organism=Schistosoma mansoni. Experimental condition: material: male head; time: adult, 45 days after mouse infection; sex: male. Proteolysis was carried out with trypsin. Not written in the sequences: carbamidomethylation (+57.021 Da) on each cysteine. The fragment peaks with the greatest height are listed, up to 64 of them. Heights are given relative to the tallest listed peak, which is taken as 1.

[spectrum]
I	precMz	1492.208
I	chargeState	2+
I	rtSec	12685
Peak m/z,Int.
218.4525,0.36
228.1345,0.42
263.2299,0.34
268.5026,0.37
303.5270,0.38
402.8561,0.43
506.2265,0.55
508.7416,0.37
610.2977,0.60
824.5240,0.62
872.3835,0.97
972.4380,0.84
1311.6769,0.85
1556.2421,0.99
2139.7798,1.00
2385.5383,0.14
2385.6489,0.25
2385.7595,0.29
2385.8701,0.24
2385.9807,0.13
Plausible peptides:
1. NLYDIFSQYGNIEDVQLVFDNYTGR (0.60)
2. other (0.40)
Observed mass: 2982.401 Da
Fragment ions: 610.2977 (y5) | 872.3835 (y7) | 1311.6769 (y11) | 228.1345 (b2) | 506.2265 (b4)